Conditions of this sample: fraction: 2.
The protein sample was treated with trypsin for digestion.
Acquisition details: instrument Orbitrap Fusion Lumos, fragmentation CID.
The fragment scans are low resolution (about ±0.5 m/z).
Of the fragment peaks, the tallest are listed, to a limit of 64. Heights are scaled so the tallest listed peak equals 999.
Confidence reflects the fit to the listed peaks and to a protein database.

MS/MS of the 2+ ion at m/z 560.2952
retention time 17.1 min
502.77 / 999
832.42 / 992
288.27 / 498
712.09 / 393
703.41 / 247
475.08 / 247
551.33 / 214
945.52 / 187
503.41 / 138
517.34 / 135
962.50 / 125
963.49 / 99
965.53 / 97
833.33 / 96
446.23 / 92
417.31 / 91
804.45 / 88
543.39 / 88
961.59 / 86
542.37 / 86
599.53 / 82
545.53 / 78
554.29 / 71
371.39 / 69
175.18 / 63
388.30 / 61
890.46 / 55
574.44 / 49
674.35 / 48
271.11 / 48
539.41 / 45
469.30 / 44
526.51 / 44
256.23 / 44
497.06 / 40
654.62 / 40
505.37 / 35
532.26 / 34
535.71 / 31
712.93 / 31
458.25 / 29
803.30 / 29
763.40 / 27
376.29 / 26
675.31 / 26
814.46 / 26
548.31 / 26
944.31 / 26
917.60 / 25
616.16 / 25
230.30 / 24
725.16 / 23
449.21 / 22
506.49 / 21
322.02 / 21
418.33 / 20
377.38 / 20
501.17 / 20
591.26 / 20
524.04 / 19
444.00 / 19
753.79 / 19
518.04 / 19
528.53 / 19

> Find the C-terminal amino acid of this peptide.
R, arginine.

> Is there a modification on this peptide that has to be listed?
Yes. Modification entry: a TMT 6/10/11-plex tag on the N-terminus.

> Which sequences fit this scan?
[TMT6plex]-SEQEELR, very high, 98%

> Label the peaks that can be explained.
175.18 (y1), 288.27 (y2), 417.31 (y3), 446.23 (b2), 551.33 (prec-H2O^2), 574.44 (b3), 674.35 (y5), 675.31 (y5 iso1), 703.41 (b4), 804.45 (a5), 814.46 (b5-H2O), 832.42 (b5), 833.33 (b5 iso1), 945.52 (b6)

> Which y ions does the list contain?
y1, y2, y3 and y5.

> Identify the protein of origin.
Protein KRI1 homolog (KRI1, Q8N9T8), residues 562 to 568.

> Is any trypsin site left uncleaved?
No site was missed.